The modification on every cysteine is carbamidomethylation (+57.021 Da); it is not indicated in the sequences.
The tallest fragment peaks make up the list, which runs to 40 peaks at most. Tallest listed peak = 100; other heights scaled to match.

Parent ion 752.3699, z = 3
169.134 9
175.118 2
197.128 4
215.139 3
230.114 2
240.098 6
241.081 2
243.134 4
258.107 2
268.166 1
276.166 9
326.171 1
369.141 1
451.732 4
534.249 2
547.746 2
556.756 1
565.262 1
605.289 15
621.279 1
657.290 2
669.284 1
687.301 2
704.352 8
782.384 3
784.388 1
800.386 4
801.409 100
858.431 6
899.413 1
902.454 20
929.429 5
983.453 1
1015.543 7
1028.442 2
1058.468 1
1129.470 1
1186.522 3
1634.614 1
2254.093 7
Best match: AYK[+162.0528]SELEEQLTPVAEETR (0.85)
Precursor mass error: +1.2 ppm
Intensity explained: 82%
Cleavages seen: 10 of 17
Source protein: Apolipoprotein E (APOE, P02649)
Protein positions: 91-108
Precursor neutral mass: 2254.088 Da
Identified fragments: 801.41 [y(7)], 902.45 [y(8)], 605.29 [y(5)], 276.17 [y(2)], 169.13 [internal-PV-CO], 704.35 [y(6)], 1015.54 [y(9)], 240.10 [internal-EQ-H2O], 197.13 [internal-PV], 451.73 [y(8)²⁺], 243.13 [internal-EL], 215.14 [internal-LT], 547.75 [b(8)-H2O²⁺], 258.11 [internal-EQ], 534.25 [y(4)], 230.11 [internal-EQ-CO], 175.12 [y(1)], 556.76 [b(8)²⁺], 784.39 [y(7)-NH3], 983.45 [b(7)], 268.17 [internal-PVA]

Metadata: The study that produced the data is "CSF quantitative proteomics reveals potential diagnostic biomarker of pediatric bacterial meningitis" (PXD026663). The sample comes from Homo sapiens. Recorded for this sample: material: cerebrospinal fluid. Proteins were subjected to digestion with trypsin. The instrument used was Q Exactive. Fragment peaks have been charge-reduced to 1+ wherever their charge could be determined.